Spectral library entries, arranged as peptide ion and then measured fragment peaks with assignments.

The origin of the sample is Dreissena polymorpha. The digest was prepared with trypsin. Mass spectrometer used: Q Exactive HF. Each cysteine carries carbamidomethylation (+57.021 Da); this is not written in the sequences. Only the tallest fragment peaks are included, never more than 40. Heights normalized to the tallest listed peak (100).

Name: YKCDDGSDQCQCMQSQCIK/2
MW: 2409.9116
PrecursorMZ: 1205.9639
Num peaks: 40
168.066 10
186.076 15
204.086 39
246.128 12
260.196 16 y2
292.166 50 b2
376.130 13 internal SQC
391.091 12 internal CDD
420.226 86 y3
452.195 39 b3
531.264 17 y4-NH3
548.289 16 y4
567.221 48 b4
635.317 100 y5
650.172 10
682.248 77 b5
746.352 14 y6-NH3
763.373 45 y6
826.310 10 b7
894.419 33 y7
923.318 14 b8-H2O
941.337 57 b8
942.321 12
1054.445 65 y8
1069.380 13 b9
1182.487 41 y9
1197.444 13 parent-NH3^2
1197.949 34 parent-NH3^2 isotope
1342.526 48 y10
1357.501 11 b11
1453.563 29 y11-NH3
1470.597 43 y11
1585.606 14 y12
1729.680 65 y14
1730.655 41
1776.585 16 b14
1844.702 26 y15
1845.738 13
1960.738 11
2119.754 15 y17
Conf.: 0.99

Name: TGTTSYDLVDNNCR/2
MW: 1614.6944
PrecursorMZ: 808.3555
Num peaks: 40
129.103 16
133.043 10 immonium C(cam)
136.076 12 immonium Y
138.054 13
147.113 9
159.076 14 b2
171.076 12
175.119 62 y1
185.093 11
197.128 8
214.119 14
215.139 10
242.114 16 b3-H2O
260.124 29 b3
272.133 9
325.152 9
343.160 14 b4-H2O
366.129 9 internal SYD
412.183 15
449.187 10
467.182 9
563.233 72 y4
657.279 42
678.262 85 y5
753.884 27
762.883 12
777.332 83 y6
780.398 13
799.385 16
799.883 100
863.436 11
890.413 88 y7
959.507 44
1005.442 94 y8
1049.503 10
1168.509 75 y9
1255.534 65 y10
1356.586 14 y11
1425.592 10
1459.671 14
Conf.: 0.99

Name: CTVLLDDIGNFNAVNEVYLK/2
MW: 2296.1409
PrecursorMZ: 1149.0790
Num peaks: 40
168.066 12
204.087 24
213.160 13 internal VL
234.090 12 a2
244.074 53 b2-H2O
260.197 17 y2
262.086 35 b2
314.207 11 internal TVL
333.159 10 a3
343.143 95 b3-H2O
361.154 100 b3
423.261 36 y3
446.243 14 a4
456.227 11 b4-H2O
457.228 19 internal LLDD
474.239 45 b4
522.328 18 y4
542.307 11
587.321 11 b5
765.412 43 y6
817.376 13 b7
864.487 19 y7
906.480 13
935.527 16 y8
1049.572 21 y9
1050.559 11
1074.576 62
1189.576 12
1196.640 15 y10
1310.671 13 y11
1350.669 10 y12-NH3
1361.671 15
1367.696 63 y12
1474.767 12
1480.773 16 y13
1481.758 15
1595.794 11 y14
1596.799 12 y14 isotope
1710.826 30 y15
1823.908 15 y16
Conf.: 0.99

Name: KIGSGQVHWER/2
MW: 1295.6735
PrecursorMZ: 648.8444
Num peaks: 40
101.107 9 a1
110.072 2 immonium H
129.102 99
141.102 2
175.119 17 y1
197.165 21
214.191 5 a2
224.177 6 b2-H2O
225.160 2 b2-NH3
242.186 6 b2
275.081 2
304.162 8 y2
330.141 2 internal GSGQ
388.164 2
389.167 2
490.241 16 y3
499.746 2 y8^2
519.251 2 y9-H2O^2
528.255 13 y9^2
566.268 4
584.796 7 y10^2
610.276 2 y4-NH3
627.300 23 y4
639.841 4 parent-H2O^2
640.331 6 parent-NH3^2
726.365 11 y5
752.342 2
807.448 4 b8
854.425 5 y6
881.384 4
911.451 12 y7
994.499 2
998.483 8 y8
1037.499 2 y9-H2O
1038.478 8 y9-NH3
1055.501 100 y9
1151.582 2
1168.584 38 y10
1178.560 2
1179.581 2
Conf.: 0.99

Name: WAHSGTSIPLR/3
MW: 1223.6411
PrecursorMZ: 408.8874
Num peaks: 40
86.097 88 immonium L/I
110.072 21 immonium H
120.081 7
129.102 15
130.065 2
130.086 5
132.080 5
147.113 12
158.093 5 y1-NH3
159.091 13 immonium W
170.060 6
173.129 5
175.119 54 y1
183.149 12 internal IP-CO
185.165 2
189.087 5 b3-H2O^2
193.132 31 y3^2
209.103 5 internal AH
211.144 6 internal IP
213.668 7
225.098 6 internal HS
260.197 3
271.176 6 y2-NH3
288.203 18 y2
294.181 2
367.245 6 y3-H2O
368.227 9 y3-NH3
385.255 100 y3
395.182 10 b3
452.190 5
482.213 3 b4
498.340 4 y4
585.369 6 y5
605.326 5
622.270 5 b6-H2O
691.294 11
692.287 5
699.320 3 a7
709.306 10 b7-H2O
727.318 6 b7
Conf.: 0.99